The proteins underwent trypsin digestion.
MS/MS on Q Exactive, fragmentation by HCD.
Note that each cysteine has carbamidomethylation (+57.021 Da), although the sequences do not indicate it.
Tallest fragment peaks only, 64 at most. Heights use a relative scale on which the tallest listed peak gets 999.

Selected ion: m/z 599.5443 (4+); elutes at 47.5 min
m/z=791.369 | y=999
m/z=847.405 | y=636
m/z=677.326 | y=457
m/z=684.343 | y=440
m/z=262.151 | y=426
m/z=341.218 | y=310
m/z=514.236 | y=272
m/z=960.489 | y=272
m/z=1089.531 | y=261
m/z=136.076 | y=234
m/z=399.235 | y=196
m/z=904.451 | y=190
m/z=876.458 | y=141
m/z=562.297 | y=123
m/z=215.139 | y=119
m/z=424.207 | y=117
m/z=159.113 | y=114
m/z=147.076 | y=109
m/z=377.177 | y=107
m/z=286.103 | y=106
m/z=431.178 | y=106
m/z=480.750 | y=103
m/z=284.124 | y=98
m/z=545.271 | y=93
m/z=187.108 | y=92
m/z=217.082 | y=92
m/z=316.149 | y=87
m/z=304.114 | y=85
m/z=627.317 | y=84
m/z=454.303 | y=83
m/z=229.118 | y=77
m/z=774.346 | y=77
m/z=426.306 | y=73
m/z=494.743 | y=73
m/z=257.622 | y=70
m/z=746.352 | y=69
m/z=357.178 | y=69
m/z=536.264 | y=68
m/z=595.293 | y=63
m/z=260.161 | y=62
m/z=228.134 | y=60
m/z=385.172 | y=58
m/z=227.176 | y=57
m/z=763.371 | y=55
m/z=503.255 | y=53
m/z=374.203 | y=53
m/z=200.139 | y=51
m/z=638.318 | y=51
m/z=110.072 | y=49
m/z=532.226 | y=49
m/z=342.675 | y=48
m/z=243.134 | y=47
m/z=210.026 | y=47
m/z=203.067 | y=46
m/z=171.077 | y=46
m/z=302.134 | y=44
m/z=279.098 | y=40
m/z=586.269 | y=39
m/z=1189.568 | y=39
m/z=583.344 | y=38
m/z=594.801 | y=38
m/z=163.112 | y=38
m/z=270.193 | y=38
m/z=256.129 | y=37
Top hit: RLEYDNLTDSVEIYGIHDSR
Probability: 99%
Lower-ranked matches: none close
Chemical formula: C103H159N29O37; Monoisotopic mass: 2394.1452 Da; Error: +1.2 ppm; Matched intensity: 85%; Backbone bonds with an ion: 17 of 19; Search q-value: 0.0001; Observed mass: 2394.148 Da; Residues whose order the peaks leave open: R1-L2, S19-R20
Interpreted peaks: 791.369 b6 | 847.405 y7 | 677.326 b5 | 684.343 y6 | 262.151 y2 | 514.236 y4 | 960.489 y8 | 1089.531 y9 | 136.076 Y immonium | 399.235 b3 | 904.451 b7 | 876.458 a7 | 562.297 b4 | 215.139 internal-LT | 424.207 y7++ | 159.113 internal-SV-CO | 377.177 y3 | 286.103 internal-TDS-H2O | 431.178 internal-DSVE | 480.750 y8++ | 284.124 internal-DSV-H2O | 545.271 y9++ | 187.108 internal-SV | 217.082 internal-TD | 316.149 internal-SVE | 304.114 internal-TDS | 627.317 y5 | 229.118 internal-VE | 774.346 b6-NH3 | 494.743 b8-NH3++ | 257.622 y4++ | 746.352 y13++ | 536.264 y9-H2O++ | 228.134 internal-NL | 763.371 a6 | 503.255 b8++ | 200.139 internal-NL-CO | 638.318 y11++ | 110.072 H immonium | 342.675 y6++ | 243.134 internal-LE | 203.067 internal-DS | 302.134 internal-DSV | 279.098 internal-YD | 594.801 y10++ | 270.193 b2